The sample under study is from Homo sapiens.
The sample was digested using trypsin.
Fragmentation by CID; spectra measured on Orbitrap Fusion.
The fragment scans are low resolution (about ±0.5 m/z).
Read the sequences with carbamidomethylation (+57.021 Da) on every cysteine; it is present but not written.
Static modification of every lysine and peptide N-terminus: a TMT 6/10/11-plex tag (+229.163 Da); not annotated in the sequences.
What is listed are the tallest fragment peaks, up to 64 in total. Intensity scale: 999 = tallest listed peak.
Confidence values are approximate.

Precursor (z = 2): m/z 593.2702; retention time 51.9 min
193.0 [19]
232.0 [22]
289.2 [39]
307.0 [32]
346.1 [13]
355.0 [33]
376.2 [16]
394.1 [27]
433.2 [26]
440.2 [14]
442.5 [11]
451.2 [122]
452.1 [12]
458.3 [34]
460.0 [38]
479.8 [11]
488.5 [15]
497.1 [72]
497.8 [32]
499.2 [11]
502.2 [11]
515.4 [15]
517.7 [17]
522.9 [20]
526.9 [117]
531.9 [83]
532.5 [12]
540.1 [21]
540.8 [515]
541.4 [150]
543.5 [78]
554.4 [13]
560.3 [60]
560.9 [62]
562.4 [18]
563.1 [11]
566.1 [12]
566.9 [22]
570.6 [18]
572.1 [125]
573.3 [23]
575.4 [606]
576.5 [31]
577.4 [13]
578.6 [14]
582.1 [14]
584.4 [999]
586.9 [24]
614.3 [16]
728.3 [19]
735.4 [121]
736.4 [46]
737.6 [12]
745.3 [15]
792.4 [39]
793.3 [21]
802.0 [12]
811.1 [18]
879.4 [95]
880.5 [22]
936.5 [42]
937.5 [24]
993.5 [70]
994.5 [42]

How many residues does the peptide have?
The peptide is 13 residues long.

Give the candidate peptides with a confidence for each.
GGGGGGYGSGGSS
Estimated confidence: firm, 99%

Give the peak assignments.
{"y4-H2O": 289.2, "y4": 307.0, "y5": 394.1, "y6-H2O": 433.2, "y6": 451.2, "y6 13C": 452.1, "b4": 458.3, "p-H2O^2+": 584.4, "b7": 735.4, "b7 13C": 736.4, "b8": 792.4, "b8 13C": 793.3, "b9": 879.4, "b9 13C": 880.5, "b10": 936.5, "b10 13C": 937.5, "b11": 993.5, "b11 13C": 994.5}

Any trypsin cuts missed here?
No site was missed.

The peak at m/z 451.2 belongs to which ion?
The signal at m/z 451.2 corresponds to y6, namely the last 6 residues (GSGGSS), charge 1+.